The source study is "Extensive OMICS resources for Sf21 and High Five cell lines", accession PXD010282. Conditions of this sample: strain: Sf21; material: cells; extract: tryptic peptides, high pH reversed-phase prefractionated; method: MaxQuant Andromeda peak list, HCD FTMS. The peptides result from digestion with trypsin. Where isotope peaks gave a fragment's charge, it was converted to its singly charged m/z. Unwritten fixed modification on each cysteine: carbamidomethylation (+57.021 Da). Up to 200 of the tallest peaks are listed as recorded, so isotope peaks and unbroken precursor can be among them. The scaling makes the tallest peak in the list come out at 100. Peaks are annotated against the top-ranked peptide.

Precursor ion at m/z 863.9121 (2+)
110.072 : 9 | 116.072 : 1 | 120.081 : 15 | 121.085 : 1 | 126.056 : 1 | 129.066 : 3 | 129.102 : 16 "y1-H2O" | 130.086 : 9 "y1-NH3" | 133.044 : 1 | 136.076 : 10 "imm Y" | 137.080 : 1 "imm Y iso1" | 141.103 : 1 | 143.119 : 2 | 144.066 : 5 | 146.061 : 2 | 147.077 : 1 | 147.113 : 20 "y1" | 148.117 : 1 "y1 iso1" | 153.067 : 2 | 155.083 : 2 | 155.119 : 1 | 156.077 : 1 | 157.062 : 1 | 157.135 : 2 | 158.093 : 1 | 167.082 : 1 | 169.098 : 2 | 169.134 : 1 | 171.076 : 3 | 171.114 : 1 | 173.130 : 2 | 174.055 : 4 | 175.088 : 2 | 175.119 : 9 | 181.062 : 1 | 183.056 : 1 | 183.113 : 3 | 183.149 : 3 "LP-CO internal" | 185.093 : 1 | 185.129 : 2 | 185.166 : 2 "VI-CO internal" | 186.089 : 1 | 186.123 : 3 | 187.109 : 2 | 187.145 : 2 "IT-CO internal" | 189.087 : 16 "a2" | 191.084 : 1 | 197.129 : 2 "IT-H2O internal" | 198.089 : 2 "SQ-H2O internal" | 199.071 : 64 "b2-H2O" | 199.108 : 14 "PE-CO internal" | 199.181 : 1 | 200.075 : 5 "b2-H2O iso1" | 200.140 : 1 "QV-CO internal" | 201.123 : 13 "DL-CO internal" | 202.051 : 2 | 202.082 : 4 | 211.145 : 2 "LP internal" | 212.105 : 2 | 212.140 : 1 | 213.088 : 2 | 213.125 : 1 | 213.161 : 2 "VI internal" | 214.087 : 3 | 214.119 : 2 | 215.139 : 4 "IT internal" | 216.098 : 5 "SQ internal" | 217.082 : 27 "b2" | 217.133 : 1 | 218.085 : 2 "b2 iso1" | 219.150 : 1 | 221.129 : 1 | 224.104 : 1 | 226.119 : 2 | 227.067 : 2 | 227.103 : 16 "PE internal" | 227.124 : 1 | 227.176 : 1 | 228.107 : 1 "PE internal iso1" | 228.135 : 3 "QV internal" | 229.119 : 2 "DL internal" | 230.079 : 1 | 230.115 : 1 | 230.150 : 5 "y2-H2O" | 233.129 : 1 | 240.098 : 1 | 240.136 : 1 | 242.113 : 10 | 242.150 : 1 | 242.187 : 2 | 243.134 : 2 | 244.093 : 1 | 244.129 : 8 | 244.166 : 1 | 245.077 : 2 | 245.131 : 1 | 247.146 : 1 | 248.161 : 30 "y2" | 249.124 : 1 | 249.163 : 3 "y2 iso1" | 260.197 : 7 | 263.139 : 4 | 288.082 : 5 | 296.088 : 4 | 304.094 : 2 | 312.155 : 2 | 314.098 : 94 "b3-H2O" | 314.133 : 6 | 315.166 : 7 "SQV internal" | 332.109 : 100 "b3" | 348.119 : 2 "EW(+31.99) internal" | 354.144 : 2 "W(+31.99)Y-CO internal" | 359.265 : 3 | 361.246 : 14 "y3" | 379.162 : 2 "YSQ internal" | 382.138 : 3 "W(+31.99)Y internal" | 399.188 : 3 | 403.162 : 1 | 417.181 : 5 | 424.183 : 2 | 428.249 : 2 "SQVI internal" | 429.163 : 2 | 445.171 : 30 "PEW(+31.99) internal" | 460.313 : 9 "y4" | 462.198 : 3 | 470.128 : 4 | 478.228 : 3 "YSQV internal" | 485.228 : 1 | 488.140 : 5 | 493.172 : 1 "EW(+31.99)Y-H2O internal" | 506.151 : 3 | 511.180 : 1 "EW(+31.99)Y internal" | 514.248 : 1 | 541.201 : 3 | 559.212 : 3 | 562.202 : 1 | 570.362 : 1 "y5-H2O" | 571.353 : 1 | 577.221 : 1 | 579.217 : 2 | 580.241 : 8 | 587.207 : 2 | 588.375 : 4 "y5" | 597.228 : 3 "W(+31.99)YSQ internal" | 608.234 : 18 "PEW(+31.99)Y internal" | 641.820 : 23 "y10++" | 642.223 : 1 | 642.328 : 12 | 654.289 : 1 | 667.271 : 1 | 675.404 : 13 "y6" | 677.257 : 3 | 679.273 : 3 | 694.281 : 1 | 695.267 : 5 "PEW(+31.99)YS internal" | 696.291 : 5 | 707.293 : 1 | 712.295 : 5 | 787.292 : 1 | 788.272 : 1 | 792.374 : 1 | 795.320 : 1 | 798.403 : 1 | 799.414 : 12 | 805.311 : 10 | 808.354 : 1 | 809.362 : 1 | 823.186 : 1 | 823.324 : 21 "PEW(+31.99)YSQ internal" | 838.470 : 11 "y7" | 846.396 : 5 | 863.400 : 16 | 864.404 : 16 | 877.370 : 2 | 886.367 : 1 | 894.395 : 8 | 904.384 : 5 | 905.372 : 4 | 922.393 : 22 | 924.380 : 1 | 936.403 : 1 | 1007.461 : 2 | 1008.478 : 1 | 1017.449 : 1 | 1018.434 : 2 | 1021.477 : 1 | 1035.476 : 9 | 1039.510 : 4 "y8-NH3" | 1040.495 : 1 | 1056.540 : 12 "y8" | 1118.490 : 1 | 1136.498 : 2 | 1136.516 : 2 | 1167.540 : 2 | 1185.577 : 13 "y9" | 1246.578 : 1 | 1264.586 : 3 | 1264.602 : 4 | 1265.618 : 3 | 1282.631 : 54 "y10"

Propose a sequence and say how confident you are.
DTDLPEW(+31.99)YSQVITK 90%

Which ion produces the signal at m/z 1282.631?
You are looking at y10 at m/z 1282.631, which corresponds to the last 10 residues (PEWYSQVITK), charge 1+.

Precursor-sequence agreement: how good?
Since the calculated m/z is 863.9121, the error works out to -0.1 ppm.

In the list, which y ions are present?
y1, y2, y3, y4, y5, y6, y7, y8, y9 and y10.

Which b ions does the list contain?
b2 and b3.